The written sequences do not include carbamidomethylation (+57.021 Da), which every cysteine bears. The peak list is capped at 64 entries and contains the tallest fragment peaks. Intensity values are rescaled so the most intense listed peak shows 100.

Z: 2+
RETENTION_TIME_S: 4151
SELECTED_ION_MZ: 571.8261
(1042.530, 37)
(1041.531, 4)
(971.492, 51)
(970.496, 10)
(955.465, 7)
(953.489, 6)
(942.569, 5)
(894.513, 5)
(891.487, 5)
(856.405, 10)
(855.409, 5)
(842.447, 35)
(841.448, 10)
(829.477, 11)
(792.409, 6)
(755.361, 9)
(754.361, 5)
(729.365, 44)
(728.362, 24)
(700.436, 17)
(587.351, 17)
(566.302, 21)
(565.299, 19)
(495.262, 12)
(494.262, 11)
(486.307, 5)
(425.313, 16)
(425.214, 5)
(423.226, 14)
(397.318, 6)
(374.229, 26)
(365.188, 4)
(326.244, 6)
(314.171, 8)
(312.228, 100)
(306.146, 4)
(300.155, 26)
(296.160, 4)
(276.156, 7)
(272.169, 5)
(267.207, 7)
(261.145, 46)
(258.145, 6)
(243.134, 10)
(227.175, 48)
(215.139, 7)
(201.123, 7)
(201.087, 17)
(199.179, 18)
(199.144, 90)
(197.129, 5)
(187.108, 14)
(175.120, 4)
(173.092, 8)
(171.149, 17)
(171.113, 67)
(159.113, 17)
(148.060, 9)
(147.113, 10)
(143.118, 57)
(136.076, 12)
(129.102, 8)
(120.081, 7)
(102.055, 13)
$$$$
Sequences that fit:
* EALEITTLPR: high, 90%
Molecular formula: C50H87N13O17
Mass error: +2.9 ppm
Cleavages seen: 7 of 9
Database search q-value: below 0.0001
Assignments: y1 at 175.120; y2 at 272.169; y4 at 486.307; y5 at 587.351; y6 at 700.436; y7 at 829.477; y8 at 942.569; b2 at 201.087; b3 at 314.171; b3-H2O at 296.160; a1 at 102.055; a2 at 173.092
Probable co-eluting peptide: VAELYAAFEK (2+, m/z 570.80): y1 at 147.113; b2 at 171.113; y2 at 276.156; b3 at 300.155; y3 at 423.226; y4 at 494.262; y5 at 565.299; y6 at 728.362; y7 at 841.448; y9 at 1041.531

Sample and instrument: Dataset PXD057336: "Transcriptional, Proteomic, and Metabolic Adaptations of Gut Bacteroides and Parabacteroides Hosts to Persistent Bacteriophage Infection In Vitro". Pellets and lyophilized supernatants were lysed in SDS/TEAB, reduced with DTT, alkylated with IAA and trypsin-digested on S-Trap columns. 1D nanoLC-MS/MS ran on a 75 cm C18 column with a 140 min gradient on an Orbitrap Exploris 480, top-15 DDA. Digestion of the proteins employed trypsin. Peptides were fragmented with HCD and the spectra were recorded on Orbitrap Exploris 480.